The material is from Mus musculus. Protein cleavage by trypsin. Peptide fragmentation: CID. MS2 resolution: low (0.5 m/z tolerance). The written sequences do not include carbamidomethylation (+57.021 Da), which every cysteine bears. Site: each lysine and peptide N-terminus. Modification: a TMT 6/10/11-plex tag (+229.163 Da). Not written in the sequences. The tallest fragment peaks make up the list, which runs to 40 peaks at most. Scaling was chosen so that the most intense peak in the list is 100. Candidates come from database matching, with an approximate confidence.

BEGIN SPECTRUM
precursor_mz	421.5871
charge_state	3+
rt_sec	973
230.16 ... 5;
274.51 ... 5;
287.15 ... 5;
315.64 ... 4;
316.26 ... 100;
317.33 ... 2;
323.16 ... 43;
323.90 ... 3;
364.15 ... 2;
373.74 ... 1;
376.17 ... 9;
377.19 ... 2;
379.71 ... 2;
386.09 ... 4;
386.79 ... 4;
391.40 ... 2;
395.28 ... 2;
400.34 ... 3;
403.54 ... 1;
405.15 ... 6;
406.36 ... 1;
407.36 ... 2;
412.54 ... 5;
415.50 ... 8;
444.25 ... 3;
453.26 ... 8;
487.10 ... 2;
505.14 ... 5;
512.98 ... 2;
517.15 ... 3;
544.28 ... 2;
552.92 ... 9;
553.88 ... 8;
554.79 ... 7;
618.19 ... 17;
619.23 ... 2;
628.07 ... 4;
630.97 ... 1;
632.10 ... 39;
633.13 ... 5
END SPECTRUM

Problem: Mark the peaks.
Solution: 376.17 y1 +K, 505.14 y2 +E, 618.19 y3 +L, 386.09 b1 +R, 323.16 b4^2 +SGD, 444.25 b6^2 +LE, 377.19 y1 iso1, 619.23 y3 iso1

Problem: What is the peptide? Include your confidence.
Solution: RSGDLEK - 0.99